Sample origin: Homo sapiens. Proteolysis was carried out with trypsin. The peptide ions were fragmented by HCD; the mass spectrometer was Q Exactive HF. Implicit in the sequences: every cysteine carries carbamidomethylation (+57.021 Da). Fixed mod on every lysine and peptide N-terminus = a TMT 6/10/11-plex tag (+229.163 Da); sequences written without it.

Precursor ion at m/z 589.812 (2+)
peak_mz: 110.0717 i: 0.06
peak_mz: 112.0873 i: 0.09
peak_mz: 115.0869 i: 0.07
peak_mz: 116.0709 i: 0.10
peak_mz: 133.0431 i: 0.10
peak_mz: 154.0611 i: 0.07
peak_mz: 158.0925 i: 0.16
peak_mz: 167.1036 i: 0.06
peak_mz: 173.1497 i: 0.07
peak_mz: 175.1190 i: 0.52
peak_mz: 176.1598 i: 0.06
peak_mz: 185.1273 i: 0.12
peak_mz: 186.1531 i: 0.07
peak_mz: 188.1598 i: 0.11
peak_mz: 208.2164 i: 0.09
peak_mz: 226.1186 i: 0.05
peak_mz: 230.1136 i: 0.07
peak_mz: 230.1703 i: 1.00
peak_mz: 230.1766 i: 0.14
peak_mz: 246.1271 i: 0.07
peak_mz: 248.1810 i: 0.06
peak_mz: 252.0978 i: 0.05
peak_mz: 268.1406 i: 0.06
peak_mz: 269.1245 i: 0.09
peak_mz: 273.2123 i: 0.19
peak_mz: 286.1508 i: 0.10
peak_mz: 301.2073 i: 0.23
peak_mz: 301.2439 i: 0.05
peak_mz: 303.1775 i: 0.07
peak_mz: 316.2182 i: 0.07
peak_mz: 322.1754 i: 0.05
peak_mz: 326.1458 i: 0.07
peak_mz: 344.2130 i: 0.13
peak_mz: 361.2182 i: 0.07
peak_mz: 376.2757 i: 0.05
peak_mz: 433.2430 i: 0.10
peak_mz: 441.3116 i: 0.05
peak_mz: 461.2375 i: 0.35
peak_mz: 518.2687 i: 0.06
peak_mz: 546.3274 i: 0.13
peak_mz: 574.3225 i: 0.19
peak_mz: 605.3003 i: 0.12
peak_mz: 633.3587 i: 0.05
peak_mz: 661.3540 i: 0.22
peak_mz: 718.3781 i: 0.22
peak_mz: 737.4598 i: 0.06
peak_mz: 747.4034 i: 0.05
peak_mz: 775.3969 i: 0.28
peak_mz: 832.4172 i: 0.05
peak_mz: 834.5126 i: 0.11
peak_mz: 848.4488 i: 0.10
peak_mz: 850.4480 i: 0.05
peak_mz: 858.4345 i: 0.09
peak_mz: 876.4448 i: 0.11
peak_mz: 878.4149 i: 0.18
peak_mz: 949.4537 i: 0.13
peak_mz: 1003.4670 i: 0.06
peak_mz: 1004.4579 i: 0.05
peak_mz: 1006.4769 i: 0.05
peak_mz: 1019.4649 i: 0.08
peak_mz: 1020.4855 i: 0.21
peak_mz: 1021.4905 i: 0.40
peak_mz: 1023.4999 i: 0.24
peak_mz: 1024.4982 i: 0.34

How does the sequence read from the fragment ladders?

Precursor: m/z 589.812; charge: 2+; neutral mass: 1177.609 Da.

y fragments, read from the C-terminus, starting with one water and one proton (19.018):
y1 175.1190: +156.1012 = R
y2 303.1775: +128.0585 = Q
y? 518.2687: +215.0912 = tentatively N + T, or Q + S, order unknown
y? 605.3003: +87.0316 = S
y? 878.4149: +273.1146 = tentatively C(+57.02) + L/I, or S + W, order unknown
End of the y ladder to MH+: 300.20 = A with the terminal +229.16

Stepping through the b ions from the N-terminus, beginning from a proton (1.007):
b1 301.2073: +300.2000 = A with the terminal +229.16
b2 461.2375: +160.0302 = C(+57.02)
b3 574.3225: +113.0850 = L/I
b4 661.3540: +87.0315 = S
b5 718.3781: +57.0241 = G
b6 775.3969: +57.0188 = G
b7 876.4448: +101.0479 = T
From: last b ion; to: whole peptide (MH+ - H2O); difference: 284.16 = tentatively Q + R, order unknown

The spectrum is assigned to ACLSGGTQR, calculated mass 1177.608 Da. These steps cannot tell L from I.

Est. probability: 99%
Ions assigned: imm(R-NH3) (112.0873), imm(C(cam)) (133.0431), y1-NH3 (158.0925), y1 (175.1190), intact tag (230.1703), a1 (273.2123), y2-NH3 (286.1508), b1 (301.2073), y2 (303.1775), a2 (433.2430), b2 (461.2375), y5 (518.2687), a3 (546.3274), b3 (574.3225), y6 (605.3003), a4 (633.3587), b4 (661.3540), b5 (718.3781), a6 (747.4034), b6 (775.3969), a7 (848.4488), b7-H2O (858.4345), b7 (876.4448), y8 (878.4149)